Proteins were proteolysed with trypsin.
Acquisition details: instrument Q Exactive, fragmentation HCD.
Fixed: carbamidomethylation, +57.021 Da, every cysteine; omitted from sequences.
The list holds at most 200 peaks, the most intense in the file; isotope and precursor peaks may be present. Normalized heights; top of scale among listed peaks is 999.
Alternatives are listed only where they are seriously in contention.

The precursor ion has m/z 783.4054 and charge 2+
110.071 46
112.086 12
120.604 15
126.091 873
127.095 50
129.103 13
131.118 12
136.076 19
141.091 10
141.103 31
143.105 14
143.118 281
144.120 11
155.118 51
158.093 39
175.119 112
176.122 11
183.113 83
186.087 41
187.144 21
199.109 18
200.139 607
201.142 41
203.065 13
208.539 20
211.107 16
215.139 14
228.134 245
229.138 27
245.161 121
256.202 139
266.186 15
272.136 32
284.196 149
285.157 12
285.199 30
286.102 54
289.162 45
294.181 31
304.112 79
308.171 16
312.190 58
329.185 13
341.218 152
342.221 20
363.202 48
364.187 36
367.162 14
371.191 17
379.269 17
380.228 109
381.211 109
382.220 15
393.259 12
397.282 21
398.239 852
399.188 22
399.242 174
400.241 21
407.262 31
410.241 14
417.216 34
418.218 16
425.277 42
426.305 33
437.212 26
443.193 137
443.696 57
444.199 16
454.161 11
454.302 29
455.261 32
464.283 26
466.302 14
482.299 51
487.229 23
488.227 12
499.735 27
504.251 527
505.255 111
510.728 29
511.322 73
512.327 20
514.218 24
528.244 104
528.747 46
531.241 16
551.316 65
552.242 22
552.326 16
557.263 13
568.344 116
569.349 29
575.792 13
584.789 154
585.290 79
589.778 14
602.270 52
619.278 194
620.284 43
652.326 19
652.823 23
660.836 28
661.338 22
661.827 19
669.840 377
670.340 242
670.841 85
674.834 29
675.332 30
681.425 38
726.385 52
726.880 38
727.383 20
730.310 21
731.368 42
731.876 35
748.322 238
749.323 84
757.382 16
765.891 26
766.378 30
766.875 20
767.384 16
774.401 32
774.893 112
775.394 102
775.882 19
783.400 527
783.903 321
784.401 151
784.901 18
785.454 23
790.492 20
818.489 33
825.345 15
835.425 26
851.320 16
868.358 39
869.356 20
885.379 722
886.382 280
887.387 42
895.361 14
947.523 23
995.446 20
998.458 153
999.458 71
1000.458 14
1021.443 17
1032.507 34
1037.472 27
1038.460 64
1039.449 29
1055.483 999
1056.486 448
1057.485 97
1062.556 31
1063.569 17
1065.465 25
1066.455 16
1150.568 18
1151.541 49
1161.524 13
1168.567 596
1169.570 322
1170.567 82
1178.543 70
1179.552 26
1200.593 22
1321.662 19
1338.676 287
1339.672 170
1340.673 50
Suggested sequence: NIK[+42.0106]LGIHEDSQNR, probability 90%
Chemical formula: C65H108N22O23
Calculated mass: 1564.7958 Da
Bonds covered: 12 of 12
Measured neutral mass: 1564.796 Da
Order not shown by the fragments: none
Labelled peaks: 110.071 = imm. H, 112.086 = imm. R-17, 126.091 = imm. K(ac)-17, 127.095 = imm. K(ac)-17 iso1, 143.118 = imm. K(ac), 144.120 = imm. K(ac) iso1, 158.093 = y1-17, 175.119 = y1, 176.122 = y1 iso1, 200.139 = a2, 201.142 = a2 iso1, 203.065 = int. DS, 211.107 = b2-17, 228.134 = b2, 229.138 = b2 iso1, 256.202 = int. IK[+42.0106]-28, 272.136 = y2-17, 284.196 = int. IK[+42.0106], 285.199 = int. IK[+42.0106] iso1, 289.162 = y2, 308.171 = int. GIH, 341.218 = b6^2, 380.228 = b3-18, 381.211 = b3-17, 397.282 = int. IK[+42.0106]L, 398.239 = b3, 399.242 = b3 iso1, 400.241 = b3 iso2, 417.216 = y3, 418.218 = y3 iso1, 437.212 = int. GIHE, 443.193 = y7^2, 443.696 = y7^2 iso1, 444.199 = y7^2 iso2, 454.302 = int. IK[+42.0106]LG, 487.229 = y4-17, 499.735 = y8^2, 504.251 = y4, 505.255 = y4 iso1, 511.322 = b4, 512.327 = b4 iso1, 528.244 = y9^2, 528.747 = y9^2 iso1, 551.316 = b5-17, 568.344 = b5, 569.349 = b5 iso1, 584.789 = y10^2, 585.290 = y10^2 iso1, 619.278 = y5, 620.284 = y5 iso1, 660.836 = y11-18^2, 661.338 = y11-18^2 iso1, 669.840 = y11^2, 670.340 = y11^2 iso1, 670.841 = y11^2 iso2, 681.425 = b6, 726.385 = y12^2, 726.880 = y12^2 iso1, 727.383 = y12^2 iso2, 730.310 = y6-18, 748.322 = y6, 749.323 = y6 iso1, 774.401 = precursor-18^2, 774.893 = precursor-17^2, 775.394 = precursor-17^2 iso1, 783.400 = precursor^2, 783.903 = precursor^2 iso1, 784.401 = precursor^2 iso2, 784.901 = precursor^2 iso3, 790.492 = a7, 818.489 = b7, 868.358 = y7-17, 869.356 = y7-17 iso1, 885.379 = y7, 886.382 = y7 iso1, 887.387 = y7 iso2, 947.523 = b8, 998.458 = y8, 999.458 = y8 iso1, 1000.458 = y8 iso2, 1037.472 = y9-18, 1038.460 = y9-17, 1055.483 = y9, 1056.486 = y9 iso1, 1057.485 = y9 iso2, 1062.556 = b9, 1151.541 = y10-17, 1168.567 = y10, 1169.570 = y10 iso1, 1170.567 = y10 iso2, 1338.676 = y11, 1339.672 = y11 iso1, 1340.673 = y11 iso2